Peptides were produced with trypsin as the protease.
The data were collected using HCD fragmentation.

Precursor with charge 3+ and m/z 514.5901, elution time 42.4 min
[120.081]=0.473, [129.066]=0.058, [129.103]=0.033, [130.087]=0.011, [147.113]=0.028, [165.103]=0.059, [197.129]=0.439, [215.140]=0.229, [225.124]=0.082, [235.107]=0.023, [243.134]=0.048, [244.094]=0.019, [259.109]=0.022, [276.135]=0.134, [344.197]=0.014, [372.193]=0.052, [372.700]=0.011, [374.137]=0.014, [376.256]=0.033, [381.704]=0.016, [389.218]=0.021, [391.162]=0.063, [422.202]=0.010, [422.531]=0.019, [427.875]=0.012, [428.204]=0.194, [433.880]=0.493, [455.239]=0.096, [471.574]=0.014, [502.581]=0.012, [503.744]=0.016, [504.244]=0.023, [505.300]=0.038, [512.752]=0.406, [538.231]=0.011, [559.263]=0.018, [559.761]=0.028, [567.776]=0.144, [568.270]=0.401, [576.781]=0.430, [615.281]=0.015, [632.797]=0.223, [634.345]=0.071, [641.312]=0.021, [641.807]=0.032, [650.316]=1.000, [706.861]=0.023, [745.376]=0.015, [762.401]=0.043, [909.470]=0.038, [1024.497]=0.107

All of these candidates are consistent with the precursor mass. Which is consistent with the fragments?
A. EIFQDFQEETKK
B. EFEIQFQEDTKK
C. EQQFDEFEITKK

Which one? A, EIFQDFQEETKK. Looking at matched b and y ions, we get 14 for A, 3 for B and 3 for C.

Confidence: 99%
Fragment annotation:
* 120.081 = imm F
* 129.103 = y1-H2O
* 130.087 = y1-NH3
* 147.113 = y1
* 215.140 = a2
* 225.124 = b2-H2O
* 243.134 = b2
* 244.094 = internal QD
* 276.135 = internal FQ
* 372.193 = b3-H2O
* 372.700 = y6-H2O++
* 376.256 = y3
* 381.704 = y6++
* 389.218 = internal IFQ
* 391.162 = internal FQD
* 433.880 = y10+++
* 455.239 = y7++
* 471.574 = y11+++
* 503.744 = y8-H2O++
* 504.244 = y8-NH3++
* 505.300 = y4
* 512.752 = y8++
* 538.231 = internal FQDF
* 567.776 = y9-H2O++
* 568.270 = y9-NH3++
* 576.781 = y9++
* 615.281 = b5-H2O
* 634.345 = y5
* 641.312 = y10-H2O++
* 641.807 = y10-NH3++
* 650.316 = y10++
* 706.861 = y11++
* 745.376 = y6-NH3
* 762.401 = y6
* 909.470 = y7
* 1024.497 = y8